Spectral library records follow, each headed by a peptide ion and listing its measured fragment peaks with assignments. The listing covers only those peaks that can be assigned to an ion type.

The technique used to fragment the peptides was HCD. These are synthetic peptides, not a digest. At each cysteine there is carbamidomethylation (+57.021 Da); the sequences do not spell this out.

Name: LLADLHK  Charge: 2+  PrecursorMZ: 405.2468
110.071 34 immonium H
129.102 5 y1-H2O+
130.086 3 y1-NH3+
147.113 6 y1+
157.134 3 internal LA-CO
185.129 2 internal LA
199.180 100 a2+
223.155 5 internal LH-CO
227.175 18 b2+
251.150 23 internal LH
266.161 25 y2-H2O+
284.171 48 y2+
292.164 2 y5++
300.155 7 internal LAD
348.705 3 y6++
366.177 6 internal DLH
379.245 5 y3-H2O+
397.255 34 y3+
413.238 2 b4+
437.214 29 internal ADLH
494.276 2 y4-H2O+
512.282 13 y4+
565.309 14 y5-H2O+
583.319 85 y5+
678.394 4 y6-H2O+
696.403 36 y6+
Estimated probability: 0.99